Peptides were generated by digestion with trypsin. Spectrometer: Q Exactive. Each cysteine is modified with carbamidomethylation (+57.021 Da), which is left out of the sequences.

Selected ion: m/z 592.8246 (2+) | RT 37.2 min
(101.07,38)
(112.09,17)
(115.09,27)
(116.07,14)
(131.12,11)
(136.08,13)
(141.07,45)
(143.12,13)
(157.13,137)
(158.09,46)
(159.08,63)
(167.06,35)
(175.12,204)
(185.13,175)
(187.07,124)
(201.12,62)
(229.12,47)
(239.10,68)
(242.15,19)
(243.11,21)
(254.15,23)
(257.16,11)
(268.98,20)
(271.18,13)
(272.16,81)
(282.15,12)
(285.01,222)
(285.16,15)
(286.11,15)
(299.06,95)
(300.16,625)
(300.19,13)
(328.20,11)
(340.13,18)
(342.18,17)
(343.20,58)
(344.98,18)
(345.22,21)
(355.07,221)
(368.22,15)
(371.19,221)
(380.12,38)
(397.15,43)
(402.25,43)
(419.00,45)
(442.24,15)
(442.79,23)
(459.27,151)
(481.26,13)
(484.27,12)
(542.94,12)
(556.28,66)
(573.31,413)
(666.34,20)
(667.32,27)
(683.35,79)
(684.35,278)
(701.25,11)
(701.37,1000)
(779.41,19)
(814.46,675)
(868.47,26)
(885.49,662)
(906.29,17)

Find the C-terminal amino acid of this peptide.
The residue is arginine (R).

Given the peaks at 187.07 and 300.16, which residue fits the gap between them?
Observed 113.09, residue mass 113.08, matched to leucine or isoleucine (L/I).

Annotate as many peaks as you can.
y1 (175.12) | y3 (345.22) | y4 (402.25) | y5 (459.27) | y6 (573.31) | y7 (701.37) | y8 (814.46) | y9 (885.49) | b2 (187.07) | b3 (300.16) | b4 (371.19) | b5 (484.27) | y1-NH3 (158.09) | y2-NH3 (271.18) | y3-NH3 (328.20) | y5-NH3 (442.24) | y6-NH3 (556.28) | y7-NH3 (684.35) | y9-NH3 (868.47) | b3-H2O (282.15) | a2 (159.08) | a3 (272.16) | a4 (343.20) | internal IA-CO (157.13) | internal IA (185.13) | internal DI-CO (201.12) | internal DI (229.12) | internal IQ (242.15) | internal QN (243.11) | internal GGGL (285.16) | internal NGGG (286.11) | immonium Q (101.07) | immonium R-NH3 (112.09)

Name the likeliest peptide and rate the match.
  ADIAIQNGGGLR 99%

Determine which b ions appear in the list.
b2, b3, b4 and b5.

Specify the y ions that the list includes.
y1, y3, y4, y5, y6, y7, y8 and y9.

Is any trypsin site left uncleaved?
It has none.

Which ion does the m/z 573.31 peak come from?
At m/z 573.31: y6, corresponding to the last 6 residues (NGGGLR), charge 1+.